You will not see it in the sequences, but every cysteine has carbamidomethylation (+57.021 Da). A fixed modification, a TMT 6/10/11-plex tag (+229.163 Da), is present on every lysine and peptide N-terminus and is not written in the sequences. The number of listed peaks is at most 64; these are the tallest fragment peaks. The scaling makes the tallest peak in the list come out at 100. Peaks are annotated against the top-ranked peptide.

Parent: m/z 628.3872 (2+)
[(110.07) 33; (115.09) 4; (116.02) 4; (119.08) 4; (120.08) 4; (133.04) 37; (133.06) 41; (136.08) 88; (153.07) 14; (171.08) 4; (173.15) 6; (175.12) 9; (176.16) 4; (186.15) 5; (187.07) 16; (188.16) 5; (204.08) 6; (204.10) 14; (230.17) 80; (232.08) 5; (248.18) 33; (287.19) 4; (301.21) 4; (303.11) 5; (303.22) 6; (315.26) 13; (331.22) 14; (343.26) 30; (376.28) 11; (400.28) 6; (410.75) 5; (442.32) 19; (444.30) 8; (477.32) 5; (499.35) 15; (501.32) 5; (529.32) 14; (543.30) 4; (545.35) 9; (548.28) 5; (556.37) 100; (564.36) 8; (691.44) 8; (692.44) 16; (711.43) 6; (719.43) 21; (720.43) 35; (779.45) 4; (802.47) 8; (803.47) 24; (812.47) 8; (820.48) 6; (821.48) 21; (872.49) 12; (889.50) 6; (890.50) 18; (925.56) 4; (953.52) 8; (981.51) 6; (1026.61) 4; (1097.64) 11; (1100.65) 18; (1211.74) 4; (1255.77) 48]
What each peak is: 120.08 immonium F, 230.17 intact tag, 303.22 a1, 331.22 b1, 376.28 y1, 444.30 b2, 477.32 y2, 545.35 b3, 564.36 y3, 711.43 y4, 779.45 b5, 812.47 y5, 925.56 y6, 1255.77 precursor
Candidate sequences: {"TLTFSTK": "90%"}
Chemical formula: C52[13C]8H100N10[15N]2O16; Monoisotopic mass: 1254.7589 Da; Mass error: +0.7 ppm; Share of listed intensity explained: 21%; From protein: B box and SPRY domain-containing protein (BSPRY, Q5W0U4); Protein positions: 251-257; Taxon: Homo sapiens; Neutral mass: 1254.760 Da; Residues the ladder does not order: none

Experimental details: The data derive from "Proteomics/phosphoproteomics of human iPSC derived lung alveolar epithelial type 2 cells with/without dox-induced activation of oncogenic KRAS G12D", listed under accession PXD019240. This one is from Homo sapiens. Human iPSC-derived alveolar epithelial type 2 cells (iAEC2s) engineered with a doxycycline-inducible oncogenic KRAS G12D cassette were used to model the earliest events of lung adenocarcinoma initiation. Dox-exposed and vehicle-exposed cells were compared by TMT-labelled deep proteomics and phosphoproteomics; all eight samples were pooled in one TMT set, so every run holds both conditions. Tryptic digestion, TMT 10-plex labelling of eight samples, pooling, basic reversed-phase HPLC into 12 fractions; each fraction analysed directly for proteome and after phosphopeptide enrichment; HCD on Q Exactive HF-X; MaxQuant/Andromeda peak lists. Cleavage enzyme: trypsin. Data acquired on Q Exactive HF-X. Multiply charged fragments may be listed at their singly charged m/z, since the data were charge-deconvoluted.